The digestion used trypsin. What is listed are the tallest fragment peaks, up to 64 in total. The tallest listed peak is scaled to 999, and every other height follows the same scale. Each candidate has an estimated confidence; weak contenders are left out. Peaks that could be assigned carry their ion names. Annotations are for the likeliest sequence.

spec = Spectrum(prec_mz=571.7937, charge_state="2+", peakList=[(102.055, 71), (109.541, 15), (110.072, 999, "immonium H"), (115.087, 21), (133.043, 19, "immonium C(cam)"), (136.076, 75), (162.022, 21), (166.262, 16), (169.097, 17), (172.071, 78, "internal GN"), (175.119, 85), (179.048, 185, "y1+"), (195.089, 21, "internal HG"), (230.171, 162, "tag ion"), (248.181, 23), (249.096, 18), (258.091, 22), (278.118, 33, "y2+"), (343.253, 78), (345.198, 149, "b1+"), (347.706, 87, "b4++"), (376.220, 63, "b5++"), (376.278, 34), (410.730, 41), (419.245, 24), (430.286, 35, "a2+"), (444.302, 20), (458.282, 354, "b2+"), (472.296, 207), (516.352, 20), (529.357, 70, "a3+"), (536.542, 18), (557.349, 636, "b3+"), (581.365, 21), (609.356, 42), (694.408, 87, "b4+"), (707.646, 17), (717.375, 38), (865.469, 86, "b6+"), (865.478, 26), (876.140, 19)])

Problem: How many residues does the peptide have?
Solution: It contains 8 residues.

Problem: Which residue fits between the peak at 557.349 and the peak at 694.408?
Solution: gap=137.059; residue=histidine (H); residue mass=137.059

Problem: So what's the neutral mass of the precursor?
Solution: Using (m/z − 1.00728) × 2, the mass is 1141.573 Da.

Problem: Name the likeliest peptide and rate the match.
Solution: (+229.16)-DLVHGNVC(+57.02) [very high, 99%]